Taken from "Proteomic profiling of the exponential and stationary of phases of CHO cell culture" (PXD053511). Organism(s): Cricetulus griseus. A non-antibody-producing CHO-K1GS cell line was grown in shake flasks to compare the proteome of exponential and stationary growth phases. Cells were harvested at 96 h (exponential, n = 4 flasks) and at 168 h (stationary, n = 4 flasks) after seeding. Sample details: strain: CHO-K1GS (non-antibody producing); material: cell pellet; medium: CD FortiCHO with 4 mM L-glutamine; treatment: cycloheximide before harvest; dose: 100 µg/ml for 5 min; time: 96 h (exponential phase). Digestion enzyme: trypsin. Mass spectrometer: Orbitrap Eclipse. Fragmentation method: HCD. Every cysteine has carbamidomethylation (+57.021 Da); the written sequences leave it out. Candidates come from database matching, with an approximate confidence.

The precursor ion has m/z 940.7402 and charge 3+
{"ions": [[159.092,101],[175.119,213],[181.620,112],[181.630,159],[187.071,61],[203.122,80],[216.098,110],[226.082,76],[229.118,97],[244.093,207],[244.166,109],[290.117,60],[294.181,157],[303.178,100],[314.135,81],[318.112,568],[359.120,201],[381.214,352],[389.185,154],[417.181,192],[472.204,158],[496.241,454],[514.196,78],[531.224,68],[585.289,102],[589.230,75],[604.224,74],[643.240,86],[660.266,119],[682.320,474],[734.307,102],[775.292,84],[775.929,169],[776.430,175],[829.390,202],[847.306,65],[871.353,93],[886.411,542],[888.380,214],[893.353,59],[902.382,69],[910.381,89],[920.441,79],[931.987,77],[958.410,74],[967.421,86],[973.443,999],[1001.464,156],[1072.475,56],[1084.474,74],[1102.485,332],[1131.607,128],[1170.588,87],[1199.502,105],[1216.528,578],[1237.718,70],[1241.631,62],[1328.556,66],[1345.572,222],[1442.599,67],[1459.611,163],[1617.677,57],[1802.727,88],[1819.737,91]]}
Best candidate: ADMVNEDLLSDGTNENESGFWDSFK (very high)
Formula: C120H174N30O47S | Calculated monoisotopic mass: 2819.1868 Da | Precursor mass error: +4.2 ppm | Share of listed intensity explained: 77% | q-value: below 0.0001 | Observed mass: 2819.199 Da | Residues whose order the peaks leave open: A1-D2, S10-D11, G12-T13, F24-K25
Peak annotations: y2 = 294.181; y3 = 381.214; y4 = 496.241; y5 = 682.320; y6 = 829.390; y7 = 886.411; y8 = 973.443; y9 = 1102.485; y10 = 1216.528; y11 = 1345.572; y12 = 1459.611; y14 = 1617.677; y16 = 1819.737; y16++ = 910.381; b2 = 187.071; b3 = 318.112; b4 = 417.181; b5 = 531.224; b6 = 660.266; b7 = 775.292; b8 = 888.380; b9 = 1001.464; y9-H2O = 1084.474; y10-NH3 = 1199.502; y11-NH3 = 1328.556; y12-NH3 = 1442.599; y16-NH3 = 1802.727; y17-NH3++ = 958.410; b5-NH3 = 514.196; b6-NH3 = 643.240; b8-NH3 = 871.353; a3 = 290.117; a4 = 389.185; internal-TN = 216.098; internal-NE-H2O = 226.082; internal-DL = 229.118; internal-NE = 244.093; internal-NED = 359.120; internal-NEDL = 472.204; W immonium = 159.092